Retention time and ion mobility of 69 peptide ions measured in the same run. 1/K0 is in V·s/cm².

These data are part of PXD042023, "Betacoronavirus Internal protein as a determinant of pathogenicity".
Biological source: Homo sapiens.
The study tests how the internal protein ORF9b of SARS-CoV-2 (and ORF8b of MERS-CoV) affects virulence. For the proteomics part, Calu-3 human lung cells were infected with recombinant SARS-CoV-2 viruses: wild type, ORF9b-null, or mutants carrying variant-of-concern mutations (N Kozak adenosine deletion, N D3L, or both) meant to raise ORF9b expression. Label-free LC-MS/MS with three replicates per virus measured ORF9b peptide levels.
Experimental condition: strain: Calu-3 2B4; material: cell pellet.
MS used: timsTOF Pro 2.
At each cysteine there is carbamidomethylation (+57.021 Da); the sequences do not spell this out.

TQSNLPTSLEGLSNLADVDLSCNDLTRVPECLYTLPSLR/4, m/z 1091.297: 54.6 min, 1/K0 1.219
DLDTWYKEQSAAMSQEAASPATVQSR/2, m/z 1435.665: 41.0 min, 1/K0 1.407
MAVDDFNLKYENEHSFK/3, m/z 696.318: 33.0 min, 1/K0 0.958
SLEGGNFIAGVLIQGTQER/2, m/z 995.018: 47.8 min, 1/K0 1.170
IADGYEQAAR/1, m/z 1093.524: 42.2 min, 1/K0 1.359
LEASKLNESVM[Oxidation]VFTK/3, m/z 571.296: 30.1 min, 1/K0 0.811
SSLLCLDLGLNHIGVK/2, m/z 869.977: 46.1 min, 1/K0 1.140
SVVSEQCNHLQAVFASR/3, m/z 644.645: 33.4 min, 1/K0 0.864
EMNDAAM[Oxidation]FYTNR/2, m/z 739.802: 27.3 min, 1/K0 0.980
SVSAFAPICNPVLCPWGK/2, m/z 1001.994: 48.5 min, 1/K0 1.159
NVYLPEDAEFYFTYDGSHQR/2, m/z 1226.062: 46.5 min, 1/K0 1.280
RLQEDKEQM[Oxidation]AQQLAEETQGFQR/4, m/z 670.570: 27.6 min, 1/K0 0.912
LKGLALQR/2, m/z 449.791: 17.5 min, 1/K0 0.820
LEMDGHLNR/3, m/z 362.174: 17.1 min, 1/K0 0.720
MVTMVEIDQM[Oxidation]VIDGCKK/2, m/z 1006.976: 39.9 min, 1/K0 1.257
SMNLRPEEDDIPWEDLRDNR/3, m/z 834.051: 38.8 min, 1/K0 0.977
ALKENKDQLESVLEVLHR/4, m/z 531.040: 37.9 min, 1/K0 0.825
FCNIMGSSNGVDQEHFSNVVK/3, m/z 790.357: 35.9 min, 1/K0 0.958
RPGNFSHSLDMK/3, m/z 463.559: 15.8 min, 1/K0 0.787
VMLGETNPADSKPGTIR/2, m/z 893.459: 25.3 min, 1/K0 1.134
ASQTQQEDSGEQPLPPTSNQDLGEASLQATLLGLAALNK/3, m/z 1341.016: 54.1 min, 1/K0 1.296
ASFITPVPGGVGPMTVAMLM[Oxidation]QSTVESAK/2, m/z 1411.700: 52.1 min, 1/K0 1.455
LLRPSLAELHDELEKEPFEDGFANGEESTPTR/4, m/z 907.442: 43.4 min, 1/K0 1.046
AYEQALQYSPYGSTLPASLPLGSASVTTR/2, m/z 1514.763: 47.6 min, 1/K0 1.457
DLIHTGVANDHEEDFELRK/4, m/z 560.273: 30.6 min, 1/K0 0.837
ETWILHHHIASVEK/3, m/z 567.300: 22.5 min, 1/K0 0.852
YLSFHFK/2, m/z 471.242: 29.1 min, 1/K0 0.829
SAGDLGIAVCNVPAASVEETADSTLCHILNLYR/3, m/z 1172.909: 56.3 min, 1/K0 1.150
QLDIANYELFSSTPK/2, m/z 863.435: 44.5 min, 1/K0 1.120
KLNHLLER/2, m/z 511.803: 11.8 min, 1/K0 0.836
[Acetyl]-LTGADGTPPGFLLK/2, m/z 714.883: 37.6 min, 1/K0 1.047
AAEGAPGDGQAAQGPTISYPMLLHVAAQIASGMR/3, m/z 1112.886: 54.7 min, 1/K0 1.138
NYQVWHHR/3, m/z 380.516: 10.7 min, 1/K0 0.672
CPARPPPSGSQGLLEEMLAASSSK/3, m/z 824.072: 42.6 min, 1/K0 1.001
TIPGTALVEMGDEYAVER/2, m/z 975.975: 44.4 min, 1/K0 1.168
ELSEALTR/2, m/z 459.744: 20.2 min, 1/K0 0.808
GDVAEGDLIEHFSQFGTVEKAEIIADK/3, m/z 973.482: 46.1 min, 1/K0 1.105
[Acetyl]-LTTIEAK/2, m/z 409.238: 43.0 min, 1/K0 0.782
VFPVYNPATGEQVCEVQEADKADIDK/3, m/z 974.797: 38.9 min, 1/K0 1.113
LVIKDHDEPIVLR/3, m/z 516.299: 27.9 min, 1/K0 0.865
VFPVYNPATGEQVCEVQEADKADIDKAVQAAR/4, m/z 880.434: 42.1 min, 1/K0 1.090
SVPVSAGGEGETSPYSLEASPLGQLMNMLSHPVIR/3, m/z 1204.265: 57.7 min, 1/K0 1.091
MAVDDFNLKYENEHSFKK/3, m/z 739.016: 28.3 min, 1/K0 0.963
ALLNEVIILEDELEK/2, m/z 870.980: 53.9 min, 1/K0 1.116
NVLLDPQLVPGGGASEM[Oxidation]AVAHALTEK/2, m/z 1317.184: 45.6 min, 1/K0 1.471
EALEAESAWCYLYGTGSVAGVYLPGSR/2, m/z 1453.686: 52.3 min, 1/K0 1.410
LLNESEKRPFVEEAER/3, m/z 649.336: 22.8 min, 1/K0 0.894
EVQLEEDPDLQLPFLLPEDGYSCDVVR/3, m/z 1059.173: 54.5 min, 1/K0 1.098
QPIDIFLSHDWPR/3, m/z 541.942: 44.6 min, 1/K0 0.871
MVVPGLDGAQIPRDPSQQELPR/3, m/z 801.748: 40.1 min, 1/K0 0.992
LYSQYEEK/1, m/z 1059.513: 34.5 min, 1/K0 1.305
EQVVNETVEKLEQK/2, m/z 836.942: 29.6 min, 1/K0 1.111
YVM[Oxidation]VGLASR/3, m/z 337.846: 19.9 min, 1/K0 0.685
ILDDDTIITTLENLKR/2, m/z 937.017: 49.0 min, 1/K0 1.226
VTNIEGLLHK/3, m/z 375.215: 29.0 min, 1/K0 0.718
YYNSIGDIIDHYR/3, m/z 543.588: 40.3 min, 1/K0 0.848
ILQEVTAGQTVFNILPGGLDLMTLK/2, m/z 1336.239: 56.9 min, 1/K0 1.369
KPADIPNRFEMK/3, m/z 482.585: 20.9 min, 1/K0 0.788
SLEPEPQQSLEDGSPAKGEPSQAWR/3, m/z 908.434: 32.2 min, 1/K0 0.998
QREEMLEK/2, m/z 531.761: 9.3 min, 1/K0 0.869
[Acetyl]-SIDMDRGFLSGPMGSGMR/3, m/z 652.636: 35.3 min, 1/K0 0.843
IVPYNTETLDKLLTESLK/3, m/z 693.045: 48.8 min, 1/K0 0.945
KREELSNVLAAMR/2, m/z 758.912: 29.2 min, 1/K0 1.027
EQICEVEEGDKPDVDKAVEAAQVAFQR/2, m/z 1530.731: 41.0 min, 1/K0 1.466
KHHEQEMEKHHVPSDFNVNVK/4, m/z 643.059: 15.7 min, 1/K0 0.855
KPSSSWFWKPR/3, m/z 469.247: 25.0 min, 1/K0 0.805
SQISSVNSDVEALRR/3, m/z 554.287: 26.9 min, 1/K0 0.837
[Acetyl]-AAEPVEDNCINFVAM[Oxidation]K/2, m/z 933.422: 41.5 min, 1/K0 1.197
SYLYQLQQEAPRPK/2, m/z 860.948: 30.8 min, 1/K0 1.114